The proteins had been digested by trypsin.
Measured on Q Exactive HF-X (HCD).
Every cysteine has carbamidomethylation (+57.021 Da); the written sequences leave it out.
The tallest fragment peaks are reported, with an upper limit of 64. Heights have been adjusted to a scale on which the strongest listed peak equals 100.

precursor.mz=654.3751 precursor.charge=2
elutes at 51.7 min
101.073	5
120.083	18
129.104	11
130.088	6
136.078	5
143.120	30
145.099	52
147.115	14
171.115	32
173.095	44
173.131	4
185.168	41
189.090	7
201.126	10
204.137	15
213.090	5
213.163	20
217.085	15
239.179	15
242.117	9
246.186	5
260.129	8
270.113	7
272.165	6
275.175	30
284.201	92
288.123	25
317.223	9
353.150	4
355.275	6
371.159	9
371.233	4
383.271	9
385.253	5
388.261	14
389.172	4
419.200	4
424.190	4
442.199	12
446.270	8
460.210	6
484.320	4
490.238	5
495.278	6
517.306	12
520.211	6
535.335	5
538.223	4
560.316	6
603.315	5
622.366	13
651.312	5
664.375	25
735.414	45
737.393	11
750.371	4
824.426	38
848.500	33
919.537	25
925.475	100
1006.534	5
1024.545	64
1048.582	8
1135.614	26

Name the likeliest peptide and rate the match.
GLIVTSDSFIAGK
Match confidence: 0.99

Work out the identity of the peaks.
* 120.083 = imm(F)
* 129.104 = y1-H2O
* 130.088 = y1-NH3
* 143.120 = a2
* 147.115 = y1
* 171.115 = b2
* 173.131 = internal VT-CO
* 185.168 = internal IV-CO
* 189.090 = internal TS
* 201.126 = internal VT
* 204.137 = y2
* 213.163 = internal IV
* 275.175 = y3
* 284.201 = b3
* 355.275 = a4
* 371.233 = y4-NH3
* 383.271 = b4
* 388.261 = y4
* 484.320 = b5
* 535.335 = y5
* 560.316 = y11-H2O 2+
* 622.366 = y6
* 737.393 = y7
* 824.426 = y8
* 925.475 = y9
* 1006.534 = y10-H2O
* 1024.545 = y10
Apparently also in the isolation window: TASEALAFAEAVK (2+), giving b2 173.095, y2 246.186, b3 260.129, y3 317.223, b4 389.172, y4 446.270, b5 460.210, y5 517.306, y6 664.375, y7 735.414, y8 848.500, y9 919.537, y10 1048.582, y11 1135.614